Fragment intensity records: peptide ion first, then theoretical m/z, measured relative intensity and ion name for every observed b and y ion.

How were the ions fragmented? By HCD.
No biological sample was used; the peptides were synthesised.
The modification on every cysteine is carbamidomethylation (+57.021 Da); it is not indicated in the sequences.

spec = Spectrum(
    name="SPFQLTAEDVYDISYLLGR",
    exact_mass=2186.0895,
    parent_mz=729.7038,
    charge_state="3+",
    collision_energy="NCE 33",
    mzs=np.array([175.119,185.092,232.140,332.160,345.224,458.309,460.219,573.303,621.372,674.351,708.404,821.488,874.430,936.515,989.457,1088.526,1099.578]),
    intensities=np.array([388,120,215,51,176,200,170,172,470,108,1000,337,100,580,406,126,275]),
    ion=["y1","b2","y2","b3","y3","y4","b4","b5","y5","b6","y6","y7","b8","y8","b9","b10","y9"]
)

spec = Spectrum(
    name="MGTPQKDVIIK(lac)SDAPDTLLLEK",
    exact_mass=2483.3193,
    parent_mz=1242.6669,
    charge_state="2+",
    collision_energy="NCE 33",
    mzs=np.array([147.113,276.155,389.239,502.324,716.455,928.535,935.467,999.572,1114.599,1201.631,1401.747,1514.831,1627.915,1726.984]),
    intensities=np.array([235,174,465,469,214,920,234,628,448,1000,848,552,408,173]),
    ion=["y1","y2","y3","y4","y6","y8","b17++","y9","y10","y11","y12","y13","y14","y15"]
)

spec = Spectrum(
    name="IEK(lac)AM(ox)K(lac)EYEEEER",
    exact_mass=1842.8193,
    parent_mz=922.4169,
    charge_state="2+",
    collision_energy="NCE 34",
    mzs=np.array([175.119,243.134,304.162,433.204,443.250,514.287,562.247,592.259,691.289,854.353,983.395,1183.511,1330.547,1401.584,1601.700]),
    intensities=np.array([585,158,227,247,681,132,295,235,391,1000,821,851,450,573,170]),
    ion=["y1","b2","y2","y3","b3","b4","y4","y8++","y5","y6","y7","y8","y9","y10","y11"]
)